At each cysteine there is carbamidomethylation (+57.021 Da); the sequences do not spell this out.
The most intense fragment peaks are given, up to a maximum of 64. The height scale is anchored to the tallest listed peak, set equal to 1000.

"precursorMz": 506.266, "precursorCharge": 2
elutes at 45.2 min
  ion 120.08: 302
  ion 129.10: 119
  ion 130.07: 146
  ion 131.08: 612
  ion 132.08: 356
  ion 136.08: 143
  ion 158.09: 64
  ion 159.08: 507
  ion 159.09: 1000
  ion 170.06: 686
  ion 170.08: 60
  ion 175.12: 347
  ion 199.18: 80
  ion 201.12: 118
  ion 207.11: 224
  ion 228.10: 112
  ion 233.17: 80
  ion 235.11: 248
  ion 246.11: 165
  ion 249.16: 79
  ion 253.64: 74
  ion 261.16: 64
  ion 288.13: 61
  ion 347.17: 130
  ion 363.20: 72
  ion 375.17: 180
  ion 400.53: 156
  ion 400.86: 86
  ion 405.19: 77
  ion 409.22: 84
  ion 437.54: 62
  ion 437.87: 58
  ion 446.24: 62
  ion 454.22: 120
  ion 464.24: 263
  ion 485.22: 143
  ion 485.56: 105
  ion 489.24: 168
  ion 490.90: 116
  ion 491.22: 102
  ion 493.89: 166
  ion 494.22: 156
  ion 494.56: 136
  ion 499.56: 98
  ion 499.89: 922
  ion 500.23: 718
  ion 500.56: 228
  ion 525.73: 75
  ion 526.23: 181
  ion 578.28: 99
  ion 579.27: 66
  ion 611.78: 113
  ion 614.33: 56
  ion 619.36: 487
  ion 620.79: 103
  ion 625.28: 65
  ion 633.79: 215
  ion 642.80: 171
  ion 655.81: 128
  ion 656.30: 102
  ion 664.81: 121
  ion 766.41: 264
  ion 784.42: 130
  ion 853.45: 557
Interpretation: SASFLPSFR - almost certain
Modified residues: none; Elemental formula: C47H70N12O13; Explained intensity: 30%; Neutral mass: 1010.517 Da; Order taken from the database: S1-A2, S7-F8
Ions assigned:
immonium F	120.08
a2	131.08
y1-NH3	158.09
b2	159.08
y1	175.12
b3-H2O	228.10
b3	246.11
y4²⁺	253.64
b4-H2O	375.17
y3	409.22
y4-NH3	489.24
y5	619.36
y6	766.41
y7	853.45

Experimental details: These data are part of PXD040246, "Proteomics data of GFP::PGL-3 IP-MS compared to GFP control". Sample source (organism): Caenorhabditis elegans. Sample details: material: embryos; treatment: heat stress (26 °C); extract: GFP-Trap immunoprecipitation. Peptides were produced with trypsin as the protease. Instrument: Orbitrap Exploris 480; fragmentation: HCD.